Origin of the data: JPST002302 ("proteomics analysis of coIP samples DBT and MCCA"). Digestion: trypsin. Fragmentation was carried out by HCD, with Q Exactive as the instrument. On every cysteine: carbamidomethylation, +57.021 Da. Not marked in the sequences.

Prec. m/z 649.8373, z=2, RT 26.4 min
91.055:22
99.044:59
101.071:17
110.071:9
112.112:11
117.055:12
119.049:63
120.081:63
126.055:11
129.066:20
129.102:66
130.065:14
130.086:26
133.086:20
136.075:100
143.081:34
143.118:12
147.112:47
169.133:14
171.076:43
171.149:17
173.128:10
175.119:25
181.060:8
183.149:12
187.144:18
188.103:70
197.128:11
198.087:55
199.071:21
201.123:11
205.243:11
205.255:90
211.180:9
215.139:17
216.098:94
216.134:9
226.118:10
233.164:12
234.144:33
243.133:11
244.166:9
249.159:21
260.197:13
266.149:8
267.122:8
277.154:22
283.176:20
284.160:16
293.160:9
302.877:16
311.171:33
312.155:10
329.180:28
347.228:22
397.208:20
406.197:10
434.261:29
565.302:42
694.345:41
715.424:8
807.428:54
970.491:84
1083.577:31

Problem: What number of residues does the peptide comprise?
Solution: Peptide length = 11 residues.

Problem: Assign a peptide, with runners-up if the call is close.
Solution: NTLYLQ(+0.98)MSSLK
Confidence: almost certain

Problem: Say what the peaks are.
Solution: Y immonium at 136.075, b2 at 216.098, y8 at 970.491, a2 at 188.103, y1-H2O at 129.102, b2-H2O at 198.087, y7 at 807.428, y1 at 147.112, y5 at 565.302, y6 at 694.345, b3-H2O at 311.171, y9 at 1083.577, y4 at 434.261, b3 at 329.180, y1-NH3 at 130.086, int(LY) at 277.154, y3 at 347.228, int(LY-CO) at 249.159, b2-NH3 at 199.071, int(TL-CO) at 187.144, int(TL) at 215.139, y2 at 260.197, int(SL) at 201.123, int(TL-H2O) at 197.128, int(LQ(+0.98)) at 243.133, b3-NH3 at 312.155, int(SL-CO) at 173.128, int(YLQ(+0.98)) at 406.197

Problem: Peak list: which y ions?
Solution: y1, y2, y3, y4, y5, y6, y7, y8 and y9.